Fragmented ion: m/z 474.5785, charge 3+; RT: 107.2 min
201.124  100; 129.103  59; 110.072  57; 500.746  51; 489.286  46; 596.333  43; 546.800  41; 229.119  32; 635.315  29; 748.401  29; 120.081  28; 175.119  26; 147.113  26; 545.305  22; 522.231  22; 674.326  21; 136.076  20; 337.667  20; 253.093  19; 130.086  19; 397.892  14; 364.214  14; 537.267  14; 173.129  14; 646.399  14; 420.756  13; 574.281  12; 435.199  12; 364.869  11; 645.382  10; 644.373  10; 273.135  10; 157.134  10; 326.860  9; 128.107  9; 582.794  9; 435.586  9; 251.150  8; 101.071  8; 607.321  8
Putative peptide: RYDSILHDFQK, 0.99
Formula: C64H96N18O19 | Monoisotopic mass: 1420.7099 Da | Precursor error: +2.6 ppm | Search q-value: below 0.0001 | Protein match: Serine/threonine-protein kinase Genghis Khan (gek, Q9W1B0) | Residues: 861-871
Peaks accounted for: {"147.113": "y1", "537.267": "y4", "674.326": "y5", "337.667": "y5++", "435.199": "b3", "522.231": "b4", "635.315": "b5", "748.401": "b6", "500.746": "b8++", "574.281": "b9++", "129.103": "y1-H2O", "130.086": "y1-NH3", "607.321": "a5", "101.071": "imm. Q", "110.072": "imm. H", "120.081": "imm. F", "136.076": "imm. Y"}

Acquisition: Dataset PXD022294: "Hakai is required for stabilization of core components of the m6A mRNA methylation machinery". In terms of species, the sample is from Drosophila melanogaster. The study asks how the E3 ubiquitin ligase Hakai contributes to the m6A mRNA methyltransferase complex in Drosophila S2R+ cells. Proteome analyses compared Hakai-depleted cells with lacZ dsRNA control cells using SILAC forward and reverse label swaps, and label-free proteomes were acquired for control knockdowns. Sample conditions: strain: S2R+; material: cells; genotype: control knockdown (lacZ dsRNA). Proteins were proteolysed with trypsin. Fragmentation was carried out by HCD, with Q Exactive Plus as the instrument.